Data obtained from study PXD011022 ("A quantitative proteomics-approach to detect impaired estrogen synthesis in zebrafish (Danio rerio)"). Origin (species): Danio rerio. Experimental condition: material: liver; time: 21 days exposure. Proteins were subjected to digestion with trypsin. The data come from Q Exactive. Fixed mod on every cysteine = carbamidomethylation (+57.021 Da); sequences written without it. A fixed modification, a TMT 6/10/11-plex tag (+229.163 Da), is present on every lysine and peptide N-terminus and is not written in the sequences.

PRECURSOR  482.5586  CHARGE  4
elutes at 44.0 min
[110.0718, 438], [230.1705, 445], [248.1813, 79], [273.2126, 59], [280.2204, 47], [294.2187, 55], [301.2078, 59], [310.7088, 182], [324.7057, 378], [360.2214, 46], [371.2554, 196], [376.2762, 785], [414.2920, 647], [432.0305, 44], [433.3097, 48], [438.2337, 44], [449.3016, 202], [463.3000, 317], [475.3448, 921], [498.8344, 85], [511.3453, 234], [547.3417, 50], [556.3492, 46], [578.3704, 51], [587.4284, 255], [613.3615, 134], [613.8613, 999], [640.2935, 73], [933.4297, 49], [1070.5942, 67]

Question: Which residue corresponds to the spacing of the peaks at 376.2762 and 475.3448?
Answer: Between the peaks lies a gap of 99.0686, matching valine (V), for which the residue mass is 99.0684.

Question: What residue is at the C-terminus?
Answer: K = lysine.

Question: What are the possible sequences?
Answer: KPGPSVSDLIVK (0.99)

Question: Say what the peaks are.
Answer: 230.1705 tag ion, 294.2187 b1²⁺, 371.2554 b3²⁺, 376.2762 y1, 438.2337 int PGPSV, 463.3000 b5²⁺, 475.3448 y2, 547.3417 b7-H2O²⁺, 556.3492 b7²⁺, 587.4284 b1, 613.8613 b8²⁺

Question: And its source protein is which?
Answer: Histone H1 (histh1l1, Q568D0), residues 25 to 36.